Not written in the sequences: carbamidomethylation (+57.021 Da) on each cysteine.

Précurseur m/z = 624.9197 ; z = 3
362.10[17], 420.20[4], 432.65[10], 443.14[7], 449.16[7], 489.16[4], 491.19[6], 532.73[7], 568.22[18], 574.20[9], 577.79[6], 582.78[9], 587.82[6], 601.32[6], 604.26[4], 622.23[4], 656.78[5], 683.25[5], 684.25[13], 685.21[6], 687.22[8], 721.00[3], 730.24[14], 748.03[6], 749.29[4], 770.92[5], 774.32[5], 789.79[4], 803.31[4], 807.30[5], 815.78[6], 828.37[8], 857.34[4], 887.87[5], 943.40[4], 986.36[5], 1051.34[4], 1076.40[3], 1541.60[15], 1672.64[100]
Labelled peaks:
y4: 568.22
y5: 683.25
y7: 943.40
y12: 1541.60
y13: 1672.64
y3-H2O: 449.16
Suggested sequence: TVMDDFAQFLDTCCK with a sodium ion in place of a proton (+21.982 Da) (unlocalised) (confidence 40%)

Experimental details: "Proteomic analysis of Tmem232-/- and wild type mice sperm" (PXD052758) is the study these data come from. Sample from Mus musculus. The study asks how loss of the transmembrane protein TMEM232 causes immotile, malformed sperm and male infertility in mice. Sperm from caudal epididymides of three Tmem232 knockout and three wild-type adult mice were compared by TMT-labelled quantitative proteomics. The sample: material: sperm from caudal epididymis; time: 8 weeks old; multiplexed genotypes: Tmem232 knockout and wild type. Cleaved with trypsin. Data acquired on timsTOF Pro. Fragment m/z values are singly charged equivalents where a charge could be assigned, and as recorded otherwise.